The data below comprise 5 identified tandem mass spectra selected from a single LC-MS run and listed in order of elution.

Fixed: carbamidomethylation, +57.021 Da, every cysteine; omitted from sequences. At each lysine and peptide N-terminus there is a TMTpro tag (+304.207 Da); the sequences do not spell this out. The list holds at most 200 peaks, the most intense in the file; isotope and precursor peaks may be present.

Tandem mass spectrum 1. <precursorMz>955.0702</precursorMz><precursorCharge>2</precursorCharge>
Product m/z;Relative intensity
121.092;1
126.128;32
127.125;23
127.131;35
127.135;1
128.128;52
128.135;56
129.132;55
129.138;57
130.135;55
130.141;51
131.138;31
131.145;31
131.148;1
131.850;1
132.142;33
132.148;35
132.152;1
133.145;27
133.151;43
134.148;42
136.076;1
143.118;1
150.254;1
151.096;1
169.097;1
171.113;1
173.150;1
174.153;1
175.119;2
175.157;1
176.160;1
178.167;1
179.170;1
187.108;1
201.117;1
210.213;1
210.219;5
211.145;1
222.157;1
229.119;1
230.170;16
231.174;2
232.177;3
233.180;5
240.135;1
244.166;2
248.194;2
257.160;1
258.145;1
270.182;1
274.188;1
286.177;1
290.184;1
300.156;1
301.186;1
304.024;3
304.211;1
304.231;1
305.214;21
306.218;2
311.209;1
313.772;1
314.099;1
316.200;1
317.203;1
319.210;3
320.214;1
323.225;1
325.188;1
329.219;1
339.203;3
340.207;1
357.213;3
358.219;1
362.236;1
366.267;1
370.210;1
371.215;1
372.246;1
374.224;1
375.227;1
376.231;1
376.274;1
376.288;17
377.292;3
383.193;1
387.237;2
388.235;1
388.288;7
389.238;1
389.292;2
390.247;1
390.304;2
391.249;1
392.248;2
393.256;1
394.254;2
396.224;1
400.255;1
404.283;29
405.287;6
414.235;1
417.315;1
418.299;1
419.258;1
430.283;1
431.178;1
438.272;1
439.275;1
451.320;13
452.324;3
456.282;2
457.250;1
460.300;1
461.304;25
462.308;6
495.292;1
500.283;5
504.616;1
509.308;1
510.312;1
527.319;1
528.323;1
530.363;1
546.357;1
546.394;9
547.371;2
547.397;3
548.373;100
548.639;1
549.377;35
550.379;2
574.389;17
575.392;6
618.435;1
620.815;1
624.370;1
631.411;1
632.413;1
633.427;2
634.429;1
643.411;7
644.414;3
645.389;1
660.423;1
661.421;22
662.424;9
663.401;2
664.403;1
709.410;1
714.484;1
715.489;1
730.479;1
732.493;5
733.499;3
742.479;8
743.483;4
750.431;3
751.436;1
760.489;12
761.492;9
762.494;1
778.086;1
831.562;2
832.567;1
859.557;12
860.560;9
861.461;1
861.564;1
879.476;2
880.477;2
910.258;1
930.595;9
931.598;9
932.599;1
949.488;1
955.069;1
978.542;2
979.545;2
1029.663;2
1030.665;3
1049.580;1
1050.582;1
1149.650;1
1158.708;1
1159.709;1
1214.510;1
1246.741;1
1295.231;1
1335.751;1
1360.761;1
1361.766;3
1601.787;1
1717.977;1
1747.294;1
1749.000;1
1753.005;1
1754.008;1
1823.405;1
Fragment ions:
y1 +K: 451.320
y2 +P: 548.373
y3 +D: 663.401
y4 +S: 750.431
y5 +E: 879.476
y6 +V: 978.542
y7 +A: 1049.580
b1 +V: 404.283
b2 +G: 461.304
b3 +I: 574.389
b4 +S: 661.421
b5 +V: 760.489
b6 +V: 859.557
b7 +A: 930.595
b8 +V: 1029.663
b9 +E: 1158.708
b11 +SD: 1360.761
y2-H2O: 530.363
y3-H2O: 645.389
y5-H2O: 861.461
b4-H2O: 643.411
b5-H2O: 742.479
a1: 376.288
a3: 546.394
a4: 633.427
a5: 732.493
a6: 831.562
internal GI-CO: 143.118
internal SV-H2O: 169.097
internal GI: 171.113
internal SV: 187.108
internal VE: 229.119
internal GIS-H2O: 240.135
internal GIS: 258.145
internal VVA: 270.182
internal SVV: 286.177
internal AVE: 300.156
internal GISV: 357.213
internal VESD: 431.178
intact tag: 305.214
reporter ion: 126.128
reporter ion: 127.125
reporter ion: 127.131
reporter ion: 127.135
reporter ion: 128.128
reporter ion: 128.135
reporter ion: 129.132
reporter ion: 129.138
reporter ion: 130.135
reporter ion: 130.141
reporter ion: 131.138
reporter ion: 131.145
reporter ion: 131.148
reporter ion: 132.142
reporter ion: 132.148
reporter ion: 132.152
reporter ion: 133.145
reporter ion: 133.151
reporter ion: 134.148
intact tag isotope: 306.218
internal GISV isotope: 358.219
a1 isotope: 377.292
b1 isotope: 405.287
y1 isotope: 452.324
b2 isotope: 462.308
a3 isotope: 547.397
y2 isotope: 549.377
y2 2nd isotope: 550.379
b3 isotope: 575.392
a4 isotope: 634.429
b4-H2O isotope: 644.414
b4 isotope: 662.424
y3 isotope: 664.403
a5 isotope: 733.499
b5-H2O isotope: 743.483
y4 isotope: 751.436
b5 isotope: 761.492
b5 2nd isotope: 762.494
a6 isotope: 832.567
b6 isotope: 860.560
b6 2nd isotope: 861.564
y5 isotope: 880.477
b7 isotope: 931.598
b7 2nd isotope: 932.599
y6 isotope: 979.545
b8 isotope: 1030.665
y7 isotope: 1050.582
b9 isotope: 1159.709
b11 isotope: 1361.766
Rank 1: VGISVVAVESDPK selected as M+1 99%
Modified residues: only the fixed ones; Calculated mass: 1907.1225 Da

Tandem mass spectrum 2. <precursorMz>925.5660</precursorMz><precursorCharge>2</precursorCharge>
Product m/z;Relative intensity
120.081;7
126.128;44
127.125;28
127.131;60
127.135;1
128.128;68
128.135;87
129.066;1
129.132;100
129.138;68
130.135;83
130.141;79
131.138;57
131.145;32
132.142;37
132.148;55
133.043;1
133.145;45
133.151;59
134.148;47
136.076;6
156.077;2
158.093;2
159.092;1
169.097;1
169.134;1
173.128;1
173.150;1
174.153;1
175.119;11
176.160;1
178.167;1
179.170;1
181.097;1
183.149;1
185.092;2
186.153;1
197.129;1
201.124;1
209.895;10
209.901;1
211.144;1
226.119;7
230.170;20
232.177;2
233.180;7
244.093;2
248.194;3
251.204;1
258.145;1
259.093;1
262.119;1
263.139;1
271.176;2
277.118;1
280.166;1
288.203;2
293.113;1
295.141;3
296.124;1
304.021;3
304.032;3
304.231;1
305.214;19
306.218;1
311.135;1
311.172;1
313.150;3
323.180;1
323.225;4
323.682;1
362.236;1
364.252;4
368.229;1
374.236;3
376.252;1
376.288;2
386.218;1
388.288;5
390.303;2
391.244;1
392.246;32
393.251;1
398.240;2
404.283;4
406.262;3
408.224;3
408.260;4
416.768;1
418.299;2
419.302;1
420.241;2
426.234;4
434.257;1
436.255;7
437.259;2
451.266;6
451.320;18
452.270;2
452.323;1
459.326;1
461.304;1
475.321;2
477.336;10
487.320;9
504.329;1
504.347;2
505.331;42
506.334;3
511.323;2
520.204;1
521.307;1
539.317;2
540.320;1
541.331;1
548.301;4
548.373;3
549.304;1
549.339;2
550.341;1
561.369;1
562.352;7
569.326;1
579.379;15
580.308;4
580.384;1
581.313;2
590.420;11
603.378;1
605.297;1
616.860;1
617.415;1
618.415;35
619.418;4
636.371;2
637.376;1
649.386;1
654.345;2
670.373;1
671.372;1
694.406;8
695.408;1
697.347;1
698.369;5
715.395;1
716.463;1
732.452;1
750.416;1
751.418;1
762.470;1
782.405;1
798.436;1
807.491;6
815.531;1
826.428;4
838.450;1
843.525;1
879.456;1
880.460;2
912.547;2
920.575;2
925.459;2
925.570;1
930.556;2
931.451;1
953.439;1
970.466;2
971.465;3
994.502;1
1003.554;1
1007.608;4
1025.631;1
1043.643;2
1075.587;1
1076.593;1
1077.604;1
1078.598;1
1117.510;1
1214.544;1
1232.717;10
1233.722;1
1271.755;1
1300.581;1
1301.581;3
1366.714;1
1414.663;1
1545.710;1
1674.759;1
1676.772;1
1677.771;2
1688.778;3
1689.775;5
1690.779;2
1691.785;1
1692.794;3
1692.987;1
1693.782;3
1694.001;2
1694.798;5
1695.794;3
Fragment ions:
y1 +K: 451.320
y2 +Q: 579.379
y3 +D: 694.406
y4 +L: 807.491
y5 +L: 920.575
y6 +S: 1007.608
y8 +PQ: 1232.717
y8++: 616.860
b1 +S: 392.246
b2 +L: 505.331
b3 +L: 618.415
b5 +PQ: 843.525
b6 +S: 930.556
b7 +L: 1043.643
b9 +LD: 1271.755
y2-H2O: 561.369
y2-NH3: 562.352
b2-H2O: 487.320
b6-H2O: 912.547
b7-H2O: 1025.631
a1: 364.252
a2: 477.336
a3: 590.420
a5: 815.531
parent++: 925.570
internal SL-CO: 173.128
internal LP-CO: 183.149
internal SL: 201.124
internal LP: 211.144
internal PQ: 226.119
internal DQ: 244.093
internal PQS-H2O: 295.141
internal PQS: 313.150
internal LPQS: 426.234
internal PQSLL: 539.317
internal PQSLLD: 654.345
intact tag: 305.214
reporter ion: 126.128
reporter ion: 127.125
reporter ion: 127.131
reporter ion: 127.135
reporter ion: 128.128
reporter ion: 128.135
reporter ion: 129.132
reporter ion: 129.138
reporter ion: 130.135
reporter ion: 130.141
reporter ion: 131.138
reporter ion: 131.145
reporter ion: 132.142
reporter ion: 132.148
reporter ion: 133.145
reporter ion: 133.151
reporter ion: 134.148
intact tag isotope: 306.218
b1 isotope: 393.251
y1 isotope: 452.323
b2 isotope: 506.334
internal PQSLL isotope: 540.320
y2 isotope: 580.384
b3 isotope: 619.418
y3 isotope: 695.408
y8 isotope: 1233.722
Rank 1: SLLPQSLLDQK 99%
Modified residues: only the fixed ones; Calculated mass: 1849.1170 Da

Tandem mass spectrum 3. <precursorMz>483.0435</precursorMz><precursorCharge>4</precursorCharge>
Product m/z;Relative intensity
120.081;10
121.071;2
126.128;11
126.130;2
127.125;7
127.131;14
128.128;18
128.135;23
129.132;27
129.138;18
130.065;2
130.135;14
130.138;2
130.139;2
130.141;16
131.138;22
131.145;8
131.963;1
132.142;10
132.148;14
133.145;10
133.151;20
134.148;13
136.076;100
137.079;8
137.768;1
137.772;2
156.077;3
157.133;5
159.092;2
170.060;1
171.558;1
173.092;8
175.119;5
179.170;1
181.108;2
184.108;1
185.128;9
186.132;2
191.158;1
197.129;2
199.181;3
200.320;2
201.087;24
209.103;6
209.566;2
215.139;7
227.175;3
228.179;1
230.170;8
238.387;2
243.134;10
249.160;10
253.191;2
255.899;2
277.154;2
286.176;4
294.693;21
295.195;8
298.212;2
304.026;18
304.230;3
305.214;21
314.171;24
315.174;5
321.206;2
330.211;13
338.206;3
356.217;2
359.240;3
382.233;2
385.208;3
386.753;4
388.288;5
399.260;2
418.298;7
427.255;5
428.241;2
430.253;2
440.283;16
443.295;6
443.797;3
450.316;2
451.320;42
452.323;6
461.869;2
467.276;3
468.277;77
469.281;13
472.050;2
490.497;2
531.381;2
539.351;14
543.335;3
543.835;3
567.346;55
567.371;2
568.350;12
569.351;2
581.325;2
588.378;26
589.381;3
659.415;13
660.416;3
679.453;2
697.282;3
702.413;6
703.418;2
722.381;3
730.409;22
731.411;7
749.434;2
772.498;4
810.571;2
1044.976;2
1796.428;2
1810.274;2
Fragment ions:
y1 +K: 451.320
y2 +H: 588.378
y2++: 294.693
y3 +A: 659.415
y3++: 330.211
y4 +L: 772.498
y4++: 386.753
y5++ +L: 443.295
y7++ +AE: 543.335
b1 +Y: 468.277
b2 +V: 567.346
b3 +Y: 730.409
y2-NH3++: 286.176
a1: 440.283
a2: 539.351
a3: 702.413
internal IA-CO: 157.133
internal AE-CO: 173.092
internal AH-CO: 181.108
internal IA: 185.128
internal LL-CO: 199.181
internal AE: 201.087
internal AH: 209.103
internal EL-CO: 215.139
internal LL: 227.175
internal EL: 243.134
internal YI-CO: 249.160
internal YI: 277.154
internal LLA: 298.212
internal IAE: 314.171
internal ELL-H2O: 338.206
internal ELL: 356.217
internal IAEL: 427.255
immonium Y: 136.076
intact tag: 305.214
reporter ion: 126.128
reporter ion: 126.130
reporter ion: 127.125
reporter ion: 127.131
reporter ion: 128.128
reporter ion: 128.135
reporter ion: 129.132
reporter ion: 129.138
reporter ion: 130.135
reporter ion: 130.138
reporter ion: 130.139
reporter ion: 130.141
reporter ion: 131.138
reporter ion: 131.145
reporter ion: 132.142
reporter ion: 132.148
reporter ion: 133.145
reporter ion: 133.151
reporter ion: 134.148
immonium Y isotope: 137.079
internal IA isotope: 186.132
y2++ isotope: 295.195
internal IAE isotope: 315.174
y5++ isotope: 443.797
y1 isotope: 452.323
b1 isotope: 469.281
y7++ isotope: 543.835
b2 isotope: 568.350
b2 2nd isotope: 569.351
y2 isotope: 589.381
y3 isotope: 660.416
a3 isotope: 703.418
b3 isotope: 731.411
Rank 1: YVYIAELLAHK selected as M+1 99%
Modified residues: only the fixed ones; Calculated mass: 1927.1428 Da

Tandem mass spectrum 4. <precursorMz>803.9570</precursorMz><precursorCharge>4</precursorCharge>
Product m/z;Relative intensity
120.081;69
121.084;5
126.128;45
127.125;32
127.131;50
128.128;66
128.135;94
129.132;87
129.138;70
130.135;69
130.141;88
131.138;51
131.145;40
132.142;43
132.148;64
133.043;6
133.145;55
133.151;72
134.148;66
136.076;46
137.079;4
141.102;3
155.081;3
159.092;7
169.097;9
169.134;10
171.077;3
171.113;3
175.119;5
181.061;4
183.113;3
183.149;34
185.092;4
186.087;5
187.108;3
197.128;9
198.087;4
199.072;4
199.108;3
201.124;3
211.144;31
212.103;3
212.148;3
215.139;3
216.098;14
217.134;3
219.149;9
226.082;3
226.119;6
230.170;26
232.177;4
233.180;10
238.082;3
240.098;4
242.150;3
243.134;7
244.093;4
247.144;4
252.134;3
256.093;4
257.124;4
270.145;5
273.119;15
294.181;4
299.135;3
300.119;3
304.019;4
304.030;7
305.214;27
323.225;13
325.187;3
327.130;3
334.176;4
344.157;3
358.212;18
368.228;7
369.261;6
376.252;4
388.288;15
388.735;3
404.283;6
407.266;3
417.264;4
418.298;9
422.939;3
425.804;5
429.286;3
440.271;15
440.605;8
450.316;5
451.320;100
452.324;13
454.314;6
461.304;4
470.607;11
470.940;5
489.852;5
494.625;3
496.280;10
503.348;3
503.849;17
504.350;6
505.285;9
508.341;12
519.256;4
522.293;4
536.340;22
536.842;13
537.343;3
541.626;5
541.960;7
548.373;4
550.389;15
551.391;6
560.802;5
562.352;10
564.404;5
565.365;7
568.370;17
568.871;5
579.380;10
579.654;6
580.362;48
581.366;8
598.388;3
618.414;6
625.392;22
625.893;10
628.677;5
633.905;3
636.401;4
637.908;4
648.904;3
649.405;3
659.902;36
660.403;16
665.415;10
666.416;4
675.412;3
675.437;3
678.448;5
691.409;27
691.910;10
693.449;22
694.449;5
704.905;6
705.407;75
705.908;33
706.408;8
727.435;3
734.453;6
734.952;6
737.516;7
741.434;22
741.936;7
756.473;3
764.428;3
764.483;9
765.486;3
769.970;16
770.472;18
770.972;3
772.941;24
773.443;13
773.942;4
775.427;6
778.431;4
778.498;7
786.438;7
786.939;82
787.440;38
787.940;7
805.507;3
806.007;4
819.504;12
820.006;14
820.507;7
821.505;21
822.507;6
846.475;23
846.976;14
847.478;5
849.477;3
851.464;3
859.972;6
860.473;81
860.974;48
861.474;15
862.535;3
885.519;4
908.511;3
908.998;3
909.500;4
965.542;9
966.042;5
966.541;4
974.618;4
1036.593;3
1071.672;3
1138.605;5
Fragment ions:
y1 +K: 451.320
y2 +E: 580.362
y3 +L: 693.449
y4 +A: 764.483
y5 +G: 821.505
y7 +SQ: 1036.593
b1 +K: 737.516
b1++: 369.261
b2++ +L: 425.804
b3++ +G: 454.314
b4++ +V: 503.849
b5++ +E: 568.370
b6++ +N: 625.392
b7++ +C: 705.407
b8++ +Y: 786.939
b9++ +F: 860.473
b10++ +P: 908.998
b11++ +I: 965.542
y2-H2O: 562.352
y3-H2O: 675.437
b8-NH3++: 778.431
b9-H2O++: 851.464
internal VS-H2O: 169.097
internal LG: 171.113
internal PI-CO: 183.149
internal QG: 186.087
internal VS: 187.108
internal SQ-H2O: 198.087
internal PI: 211.144
internal LE-CO: 215.139
internal SQ: 216.098
internal FV-CO: 219.149
internal EN-H2O: 226.082
internal GAL: 242.150
internal LE: 243.134
internal EN: 244.093
internal FV: 247.144
internal QGA: 257.124
internal SQG: 273.119
internal FVS: 334.176
internal SQGA: 344.157
internal FPI: 358.212
immonium F: 120.081
immonium C(cam): 133.043
immonium Y: 136.076
intact tag: 305.214
reporter ion: 126.128
reporter ion: 127.125
reporter ion: 127.131
reporter ion: 128.128
reporter ion: 128.135
reporter ion: 129.132
reporter ion: 129.138
reporter ion: 130.135
reporter ion: 130.141
reporter ion: 131.138
reporter ion: 131.145
reporter ion: 132.142
reporter ion: 132.148
reporter ion: 133.145
reporter ion: 133.151
reporter ion: 134.148
immonium F isotope: 121.084
immonium Y isotope: 137.079
internal PI isotope: 212.148
y1 isotope: 452.324
b4++ isotope: 504.350
b5++ isotope: 568.871
y2 isotope: 581.366
b6++ isotope: 625.893
y3 isotope: 694.449
b7++ isotope: 705.908
b7++ 2nd isotope: 706.408
y4 isotope: 765.486
b8++ isotope: 787.440
b8++ 2nd isotope: 787.940
y5 isotope: 822.507
b9++ isotope: 860.974
b9++ 2nd isotope: 861.474
b10++ isotope: 909.500
b11++ isotope: 966.042
b11++ 2nd isotope: 966.541
Rank 1: KLGVENCYFPIFVSQGALEK selected as M+1 99%
Modified residues: only the fixed ones; Calculated mass: 3210.7933 Da

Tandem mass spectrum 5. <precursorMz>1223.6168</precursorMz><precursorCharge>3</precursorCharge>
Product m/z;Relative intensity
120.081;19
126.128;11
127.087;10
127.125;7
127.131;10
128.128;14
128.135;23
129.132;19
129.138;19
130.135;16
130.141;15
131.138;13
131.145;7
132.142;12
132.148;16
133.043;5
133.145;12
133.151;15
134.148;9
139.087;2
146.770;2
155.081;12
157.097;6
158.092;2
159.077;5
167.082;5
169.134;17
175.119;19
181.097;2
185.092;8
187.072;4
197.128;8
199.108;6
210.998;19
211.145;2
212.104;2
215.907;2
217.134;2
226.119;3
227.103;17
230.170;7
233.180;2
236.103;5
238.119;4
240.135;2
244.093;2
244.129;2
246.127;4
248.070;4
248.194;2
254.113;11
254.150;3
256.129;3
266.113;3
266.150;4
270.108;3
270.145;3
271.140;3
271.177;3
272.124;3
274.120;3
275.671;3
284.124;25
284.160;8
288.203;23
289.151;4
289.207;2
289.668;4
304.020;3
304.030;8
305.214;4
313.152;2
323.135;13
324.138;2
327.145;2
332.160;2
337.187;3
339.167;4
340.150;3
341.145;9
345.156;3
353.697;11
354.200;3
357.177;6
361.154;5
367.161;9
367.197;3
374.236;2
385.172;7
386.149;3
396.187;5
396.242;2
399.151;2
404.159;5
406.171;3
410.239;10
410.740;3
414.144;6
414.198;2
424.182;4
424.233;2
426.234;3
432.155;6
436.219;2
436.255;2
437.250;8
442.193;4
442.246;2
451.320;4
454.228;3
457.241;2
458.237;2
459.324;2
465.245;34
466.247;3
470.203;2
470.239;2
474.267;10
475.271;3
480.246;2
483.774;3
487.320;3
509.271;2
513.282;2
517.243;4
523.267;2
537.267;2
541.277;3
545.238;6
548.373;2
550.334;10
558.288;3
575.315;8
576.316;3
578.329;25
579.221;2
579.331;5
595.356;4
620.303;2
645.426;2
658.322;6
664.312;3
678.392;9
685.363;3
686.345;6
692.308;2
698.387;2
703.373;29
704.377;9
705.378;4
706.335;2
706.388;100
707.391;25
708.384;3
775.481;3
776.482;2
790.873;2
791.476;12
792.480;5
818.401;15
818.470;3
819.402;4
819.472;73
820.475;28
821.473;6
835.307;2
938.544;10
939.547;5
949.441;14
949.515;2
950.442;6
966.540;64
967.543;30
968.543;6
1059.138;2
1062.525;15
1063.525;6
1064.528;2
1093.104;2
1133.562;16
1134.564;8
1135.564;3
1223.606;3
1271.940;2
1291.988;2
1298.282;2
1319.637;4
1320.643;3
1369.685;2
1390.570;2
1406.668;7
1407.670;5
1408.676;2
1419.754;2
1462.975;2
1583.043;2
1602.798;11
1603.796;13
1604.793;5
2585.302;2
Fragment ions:
y1 +R: 175.119
y2 +I: 288.203
y4 +GE: 474.267
y5 +T: 575.315
y6 +Q: 703.373
y7 +D: 818.401
y8 +M: 949.441
y9 +L: 1062.525
y10 +A: 1133.562
y11 +W: 1319.637
y12 +S: 1406.668
y14 +PV: 1602.798
b1 +C: 465.245
b2 +I: 578.329
b3 +Q: 706.388
b4 +I: 819.472
b5 +F: 966.540
y1-NH3: 158.092
y2-NH3: 271.177
y4-NH3: 457.241
y5-NH3: 558.288
y6-H2O: 685.363
y6-NH3: 686.345
b5-NH3: 949.515
a1: 437.250
a2: 550.334
a3: 678.392
a4: 791.476
a5: 938.544
internal GP-CO: 127.087
internal GP: 155.081
internal PS-CO: 157.097
internal GT: 159.077
internal PS-H2O: 167.082
internal PV-CO: 169.134
internal TP-H2O: 181.097
internal PS: 185.092
internal EG: 187.072
internal PV: 197.128
internal TP: 199.108
internal PE: 227.103
internal GTP-H2O: 238.119
internal DQ: 244.093
internal CL-CO: 246.127
internal SC: 248.070
internal PSS-H2O: 254.113
internal GTP: 256.129
internal GPE-H2O: 266.113
internal PVS-H2O: 266.150
internal PSS: 272.124
internal CL: 274.120
internal GPE: 284.124
internal PVS: 284.160
internal SWA-H2O: 327.145
internal FPS: 332.160
internal GPEG: 341.145
internal SWA: 345.156
internal SCL: 361.154
internal PEGT: 385.172
internal PSSC: 432.155
internal SWAL: 458.237
internal PVSW: 470.239
internal PVSWA: 541.277
internal PSSCL: 545.238
internal PSSCLL: 658.322
immonium F: 120.081
immonium C(cam): 133.043
intact tag: 305.214
reporter ion: 126.128
reporter ion: 127.125
reporter ion: 127.131
reporter ion: 128.128
reporter ion: 128.135
reporter ion: 129.132
reporter ion: 129.138
reporter ion: 130.135
reporter ion: 130.141
reporter ion: 131.138
reporter ion: 131.145
reporter ion: 132.142
reporter ion: 132.148
reporter ion: 133.145
reporter ion: 133.151
reporter ion: 134.148
y2 isotope: 289.207
b1 isotope: 466.247
y4 isotope: 475.271
y5 isotope: 576.316
b2 isotope: 579.331
y6 isotope: 704.377
y6 2nd isotope: 705.378
b3 isotope: 707.391
a4 isotope: 792.480
y7 isotope: 819.402
b4 isotope: 820.475
b4 2nd isotope: 821.473
a5 isotope: 939.547
y8 isotope: 950.442
b5 isotope: 967.543
b5 2nd isotope: 968.543
y9 isotope: 1063.525
y9 2nd isotope: 1064.528
y10 isotope: 1134.564
y10 2nd isotope: 1135.564
y11 isotope: 1320.643
y12 isotope: 1407.670
y12 2nd isotope: 1408.676
y14 isotope: 1603.796
y14 2nd isotope: 1604.793
Rank 1: CIQIFPSSCLLGPEGTPVSWALMDQTGEIR selected as M+2 99%
Modified residues: only the fixed ones; Calculated mass: 3665.8217 Da

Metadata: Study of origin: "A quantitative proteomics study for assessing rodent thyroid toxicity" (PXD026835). Species sampled: Rattus norvegicus. Sample conditions: strain: Wistar (RjHan:WI), male; material: liver; fraction: 1. Proteins were subjected to digestion with trypsin. Acquisition: HCD on Q Exactive HF.